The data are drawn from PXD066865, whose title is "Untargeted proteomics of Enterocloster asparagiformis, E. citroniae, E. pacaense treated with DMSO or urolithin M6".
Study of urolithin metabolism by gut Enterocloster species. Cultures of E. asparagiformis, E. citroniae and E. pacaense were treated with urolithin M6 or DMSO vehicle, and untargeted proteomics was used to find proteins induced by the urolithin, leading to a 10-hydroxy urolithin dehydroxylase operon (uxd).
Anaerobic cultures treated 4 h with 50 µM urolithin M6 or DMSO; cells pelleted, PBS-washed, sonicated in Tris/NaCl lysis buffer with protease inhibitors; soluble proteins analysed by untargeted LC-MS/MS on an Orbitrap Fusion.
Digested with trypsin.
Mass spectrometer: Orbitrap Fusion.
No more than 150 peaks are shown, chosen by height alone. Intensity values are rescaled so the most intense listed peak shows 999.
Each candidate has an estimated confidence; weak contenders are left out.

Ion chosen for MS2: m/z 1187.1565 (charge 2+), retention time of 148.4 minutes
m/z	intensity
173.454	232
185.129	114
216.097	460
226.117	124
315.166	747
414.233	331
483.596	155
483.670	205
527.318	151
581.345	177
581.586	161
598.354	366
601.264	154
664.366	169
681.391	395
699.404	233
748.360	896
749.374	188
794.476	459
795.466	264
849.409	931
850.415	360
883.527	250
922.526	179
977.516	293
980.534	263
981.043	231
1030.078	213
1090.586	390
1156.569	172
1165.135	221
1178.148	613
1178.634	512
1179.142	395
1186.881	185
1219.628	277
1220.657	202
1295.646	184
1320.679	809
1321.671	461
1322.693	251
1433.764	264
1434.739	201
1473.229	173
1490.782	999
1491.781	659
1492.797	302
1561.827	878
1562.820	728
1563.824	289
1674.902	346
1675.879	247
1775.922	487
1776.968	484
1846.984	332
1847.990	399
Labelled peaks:
185.129  LA internal
216.097  b2
315.166  b3
414.233  b4
527.318  b5
598.354  b6
681.391  b7-18
699.404  b7
748.360  y6
794.476  b8-18
795.466  b8-17
849.409  y7
850.415  y7 iso1
883.527  b9
922.526  b10-18
980.534  y18^2
981.043  y18^2 iso1
1030.078  y19^2
1090.586  y9
1178.148  p-18^2
1178.634  p-17^2
1179.142  p-17^2 iso1
1219.628  y10
1320.679  y11
1321.671  y11 iso1
1433.764  y12
1490.782  y13
1491.781  y13 iso1
1492.797  y13 iso2
1561.827  y14
1562.820  y14 iso1
1563.824  y14 iso2
1674.902  y15
1846.984  y17
1847.990  y17 iso1
Candidate sequences:
1. TNVVLATLAGLTELKTPEEFAR (very strong, 99%)
Elemental formula: C106H177N27O34
From protein: Small ribosomal subunit protein uS5 (rpsE, C0CVH0)
Location: 137-158
Observed mass: 2372.298 Da
Residues whose order the peaks leave open: T1-N2, L14-K15, P17-R22